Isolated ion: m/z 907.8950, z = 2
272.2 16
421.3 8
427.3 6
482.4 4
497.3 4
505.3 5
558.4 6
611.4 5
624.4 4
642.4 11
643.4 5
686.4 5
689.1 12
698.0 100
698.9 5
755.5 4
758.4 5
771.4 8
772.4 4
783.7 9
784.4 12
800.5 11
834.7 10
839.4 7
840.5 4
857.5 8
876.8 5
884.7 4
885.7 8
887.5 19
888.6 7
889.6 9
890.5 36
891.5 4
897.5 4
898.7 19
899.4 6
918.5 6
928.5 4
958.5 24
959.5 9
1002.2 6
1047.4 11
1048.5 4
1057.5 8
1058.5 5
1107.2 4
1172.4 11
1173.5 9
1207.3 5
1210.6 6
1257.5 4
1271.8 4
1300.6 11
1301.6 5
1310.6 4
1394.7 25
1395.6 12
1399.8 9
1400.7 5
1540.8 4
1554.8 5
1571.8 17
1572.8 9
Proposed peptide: FTGDPSYEFEHTEQK
Certainty: 0.99
Elemental formula: C81H111N19O29; Explained intensity: 44%; Bonds covered: 11 of 14; Neutral mass: 1813.775 Da; Residues the ladder does not order: P5-S6, T12-E13, Q14-K15
Ion assignments: [(505.3, "y4"), (642.4, "y5"), (771.4, "y6"), (918.5, "y7"), (1047.4, "y8"), (1210.6, "y9"), (1394.7, "y11"), (698.0, "y11++"), (755.5, "y12++"), (783.7, "y13++"), (834.7, "y14++"), (421.3, "b4"), (897.5, "b8"), (1310.6, "b11"), (1540.8, "b13"), (624.4, "y5-H2O"), (689.1, "y11-H2O++"), (898.7, "prec-H2O++"), (643.4, "y5 isotope"), (772.4, "y6 isotope"), (1048.5, "y8 isotope"), (1395.6, "y11 isotope")]

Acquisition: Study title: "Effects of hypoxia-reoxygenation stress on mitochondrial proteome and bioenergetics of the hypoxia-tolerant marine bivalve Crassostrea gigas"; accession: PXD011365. Derived from Magallana gigas. The sample: material: gill mitochondria; extract: phosphoprotein-enriched mitochondrial proteins. Protease used: trypsin. MS2 resolution: low (0.5 m/z tolerance).